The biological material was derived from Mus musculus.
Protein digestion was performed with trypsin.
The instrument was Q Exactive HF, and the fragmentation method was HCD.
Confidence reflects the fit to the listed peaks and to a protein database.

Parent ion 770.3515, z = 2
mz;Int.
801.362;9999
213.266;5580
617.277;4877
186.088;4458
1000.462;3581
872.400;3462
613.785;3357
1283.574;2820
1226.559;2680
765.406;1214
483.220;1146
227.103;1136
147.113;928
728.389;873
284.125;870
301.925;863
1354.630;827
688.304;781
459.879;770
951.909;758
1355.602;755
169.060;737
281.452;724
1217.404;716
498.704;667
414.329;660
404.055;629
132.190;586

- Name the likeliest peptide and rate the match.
  GQAGPEGAAP(ox)APEEDK
Confidence: 0.85

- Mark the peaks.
  y7 at 801.362 | y5 at 617.277 | b2 at 186.088 | y10 at 1000.462 | y8 at 872.400 | y12^2 at 613.785 | y13 at 1283.574 | y12 at 1226.559 | internal PE at 227.103 | y1 at 147.113 | internal GPE at 284.125 | y14 at 1354.630 | y6 at 688.304 | b2-NH3 at 169.060

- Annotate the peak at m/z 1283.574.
  m/z 1283.574 corresponds to y13, i.e. the last 13 residues (GPEGAAPAPEEDK), charge 1+.

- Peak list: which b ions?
  b2.

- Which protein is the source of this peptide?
  Hypoxia up-regulated protein 1 (Hyou1, Q9JKR6), residues 670 to 685.

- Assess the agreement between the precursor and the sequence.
  From the calculated m/z, 770.3497, an error of +2.3 ppm follows.